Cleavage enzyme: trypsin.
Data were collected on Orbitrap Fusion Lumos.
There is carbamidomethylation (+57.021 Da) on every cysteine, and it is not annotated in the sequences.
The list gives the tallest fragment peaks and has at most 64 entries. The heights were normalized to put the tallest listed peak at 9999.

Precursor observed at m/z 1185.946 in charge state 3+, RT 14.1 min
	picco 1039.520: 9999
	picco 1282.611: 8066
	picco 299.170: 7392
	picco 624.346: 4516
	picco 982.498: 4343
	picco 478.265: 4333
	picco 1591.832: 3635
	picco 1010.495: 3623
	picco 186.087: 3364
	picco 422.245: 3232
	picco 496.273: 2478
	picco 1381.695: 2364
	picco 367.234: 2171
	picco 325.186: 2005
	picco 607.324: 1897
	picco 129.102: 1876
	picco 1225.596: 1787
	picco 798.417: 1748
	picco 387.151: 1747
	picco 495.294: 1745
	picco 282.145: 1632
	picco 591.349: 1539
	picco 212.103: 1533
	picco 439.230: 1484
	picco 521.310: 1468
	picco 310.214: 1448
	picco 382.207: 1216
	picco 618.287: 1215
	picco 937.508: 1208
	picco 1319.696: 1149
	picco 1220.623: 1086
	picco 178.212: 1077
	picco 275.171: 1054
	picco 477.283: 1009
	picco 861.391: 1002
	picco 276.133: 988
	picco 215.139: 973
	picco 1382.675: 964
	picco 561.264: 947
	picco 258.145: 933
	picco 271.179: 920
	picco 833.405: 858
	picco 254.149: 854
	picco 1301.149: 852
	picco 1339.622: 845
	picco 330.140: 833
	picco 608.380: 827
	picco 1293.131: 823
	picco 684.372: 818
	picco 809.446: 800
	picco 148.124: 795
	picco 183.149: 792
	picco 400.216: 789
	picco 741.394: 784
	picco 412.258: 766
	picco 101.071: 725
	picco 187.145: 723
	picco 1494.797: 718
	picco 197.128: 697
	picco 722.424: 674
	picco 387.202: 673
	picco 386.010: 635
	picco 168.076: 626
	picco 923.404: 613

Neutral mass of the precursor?
Neutral mass = 3 × (m/z − 1.00728) = 3554.816 Da.

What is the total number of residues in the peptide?
34 amino acid residues.

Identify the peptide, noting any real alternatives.
  QGILTINSQPNINGKPSSDPIVGWGPSGGYVFQK - 0.99

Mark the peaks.
ion	m/z
y2	275.17
y3	422.25
y4	521.31
y5	684.37
y6	741.39
y7	798.42
y9	982.50
y10	1039.52
y11	1225.60
y12	1282.61
y13	1381.70
y14	1494.80
y15	1591.83
y25++	1301.15
b2	186.09
b3	299.17
b4	412.26
y1-H2O	129.10
y2-NH3	258.15
b2-H2O	168.08
b3-NH3	282.15
b5-H2O	495.29
b5-NH3	496.27
b6-H2O	608.38
b7-H2O	722.42
b8-H2O	809.45
b9-H2O	937.51
a1	101.07
a3	271.18
int LT-CO	187.15
int LT-H2O	197.13
int PN	212.10
int LT	215.14
int FQ	276.13
int PIV	310.21
int PNI	325.19
int NSQ	330.14
int PIVG	367.23
int PSSD	387.15
int PNIN	439.23
int PSGGYV	561.26
int PNINGK	624.35

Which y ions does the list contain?
y2, y3, y4, y5, y6, y7, y9, y10, y11, y12, y13, y14, y15 and y25.

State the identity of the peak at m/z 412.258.
m/z 412.258 is b4: the first 4 residues (QGIL), charge 1+.